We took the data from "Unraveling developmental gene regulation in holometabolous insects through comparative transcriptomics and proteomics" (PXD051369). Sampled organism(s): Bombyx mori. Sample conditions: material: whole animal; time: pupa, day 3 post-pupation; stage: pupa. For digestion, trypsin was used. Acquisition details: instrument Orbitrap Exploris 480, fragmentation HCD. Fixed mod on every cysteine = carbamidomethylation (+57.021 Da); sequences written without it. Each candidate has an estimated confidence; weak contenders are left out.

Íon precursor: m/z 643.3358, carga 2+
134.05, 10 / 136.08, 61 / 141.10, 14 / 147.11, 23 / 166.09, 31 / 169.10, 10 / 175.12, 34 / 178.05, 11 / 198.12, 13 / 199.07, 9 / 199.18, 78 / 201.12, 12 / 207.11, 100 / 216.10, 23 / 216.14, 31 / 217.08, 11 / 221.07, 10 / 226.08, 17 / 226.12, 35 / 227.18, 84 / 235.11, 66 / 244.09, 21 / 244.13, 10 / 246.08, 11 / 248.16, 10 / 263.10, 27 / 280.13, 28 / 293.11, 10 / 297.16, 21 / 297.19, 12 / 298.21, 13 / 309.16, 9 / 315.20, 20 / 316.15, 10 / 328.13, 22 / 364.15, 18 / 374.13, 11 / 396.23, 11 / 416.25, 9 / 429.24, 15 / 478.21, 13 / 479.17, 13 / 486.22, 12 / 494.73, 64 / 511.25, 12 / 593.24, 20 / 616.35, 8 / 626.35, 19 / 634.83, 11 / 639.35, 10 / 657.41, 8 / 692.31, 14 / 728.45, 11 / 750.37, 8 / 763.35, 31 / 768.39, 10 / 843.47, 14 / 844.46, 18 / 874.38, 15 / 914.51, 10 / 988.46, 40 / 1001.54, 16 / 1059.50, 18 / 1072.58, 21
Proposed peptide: ILAPQAVDKESD [99%]
Modified residues: none
Chemical formula: C55H92N14O21
Mass error: +0.7 ppm
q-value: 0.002
Stretches of unproven order: P4-Q5, K9-S11
Annotation:
b2	227.18
a2	199.18
y9++	494.73
y9	988.46
y7	763.35
int. APQ	297.16
y5	593.24
y10	1059.50
y8-NH3	874.38
y6	692.31
b3	298.21
y4	478.21
int. PQAVD	511.25
y9-NH3++	486.22
int. PQAV	396.23
prec-NH3++	634.83
int. PQAVDK	639.35
y1	134.05